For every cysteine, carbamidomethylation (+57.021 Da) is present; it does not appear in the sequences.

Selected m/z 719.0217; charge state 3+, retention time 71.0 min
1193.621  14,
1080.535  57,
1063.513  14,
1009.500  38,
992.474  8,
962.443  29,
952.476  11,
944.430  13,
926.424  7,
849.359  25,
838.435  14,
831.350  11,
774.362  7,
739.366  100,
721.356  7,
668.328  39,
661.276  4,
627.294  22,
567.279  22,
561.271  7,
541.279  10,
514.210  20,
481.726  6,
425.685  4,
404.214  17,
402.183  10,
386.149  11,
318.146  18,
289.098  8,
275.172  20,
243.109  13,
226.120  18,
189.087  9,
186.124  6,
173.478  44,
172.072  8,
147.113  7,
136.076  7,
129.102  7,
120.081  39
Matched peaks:
y1 147.113
y3 275.172
y4 404.214
y5 567.279
y6 668.328
y7 739.366
y8 838.435
y9 952.476
y10 1009.500
y11 1080.535
y12 1193.621
b2 189.087
b5 561.271
b7 849.359
b8 962.443
y1-H2O 129.102
y7-H2O 721.356
y10-NH3 992.474
y11-NH3 1063.513
b3-H2O 318.146
b7-H2O 831.350
b8-H2O 944.430
int GN 172.072
int PQ 226.120
int AGN 243.109
int QC 289.098
int PQC 386.149
int CQL 402.183
int PQCQ 514.210
int PQCQL 627.294
immonium F 120.081
immonium Y 136.076
Plausible peptides:
* TSFPQCQLIAGNVATYEGAK (confidence 99%)
PTMs: only the fixed ones
Intensity explained: 88%
Protein: Inosine-5'-monophosphate dehydrogenase (guaB, Q72D85)
Position in protein: 265-284

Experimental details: organism=Nitratidesulfovibrio vulgaris str. Hildenborough. Sample conditions: strain: Hildenborough DSM 644; material: whole cell pellet; treatment: no sulfamethoxazole; dose: 0 µM; medium: hydrogen, acetate, sulfate; time: day 31, late stationary phase; extract: tryptic digest of crude extract. Enzyme: trypsin. Fragmentation: HCD; instrument: Orbitrap Fusion.